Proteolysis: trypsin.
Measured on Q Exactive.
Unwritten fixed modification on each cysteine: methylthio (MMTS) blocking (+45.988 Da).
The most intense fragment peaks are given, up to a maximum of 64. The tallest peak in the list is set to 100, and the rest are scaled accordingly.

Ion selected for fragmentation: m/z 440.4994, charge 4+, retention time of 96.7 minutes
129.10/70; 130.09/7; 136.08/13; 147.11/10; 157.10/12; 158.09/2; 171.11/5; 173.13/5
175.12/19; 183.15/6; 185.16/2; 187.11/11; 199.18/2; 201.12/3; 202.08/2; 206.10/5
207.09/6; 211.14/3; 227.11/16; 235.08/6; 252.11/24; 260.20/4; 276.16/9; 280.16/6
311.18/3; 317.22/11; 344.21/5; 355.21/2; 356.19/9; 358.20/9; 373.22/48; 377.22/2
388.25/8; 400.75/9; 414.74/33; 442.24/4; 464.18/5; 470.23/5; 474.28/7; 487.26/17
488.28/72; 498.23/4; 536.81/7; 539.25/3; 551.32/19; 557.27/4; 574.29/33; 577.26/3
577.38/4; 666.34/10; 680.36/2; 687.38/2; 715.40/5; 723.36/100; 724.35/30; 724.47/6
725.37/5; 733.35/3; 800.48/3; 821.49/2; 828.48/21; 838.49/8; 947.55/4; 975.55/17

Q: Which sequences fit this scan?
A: HNPRPIIFPLSNPTR
Assignment confidence: high, 99%

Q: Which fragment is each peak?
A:
* 175.12 = y1
* 276.16 = y2
* 373.22 = y3
* 187.11 = y3 2+
* 487.26 = y4
* 574.29 = y5
* 252.11 = b2
* 715.40 = b6
* 358.20 = b6 2+
* 828.48 = b7
* 414.74 = b7 2+
* 975.55 = b8
* 488.28 = b8 2+
* 536.81 = b9 2+
* 158.09 = y1-NH3
* 355.21 = y3-H2O
* 356.19 = y3-NH3
* 470.23 = y4-NH3
* 557.27 = y5-NH3
* 235.08 = b2-NH3
* 800.48 = a7
* 947.55 = a8
* 173.13 = internal LS-CO
* 183.15 = internal PI-CO
* 201.12 = internal LS
* 202.08 = internal SN
* 211.14 = internal PI
* 577.38 = internal PRPII

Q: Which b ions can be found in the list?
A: b2, b6, b7, b8 and b9.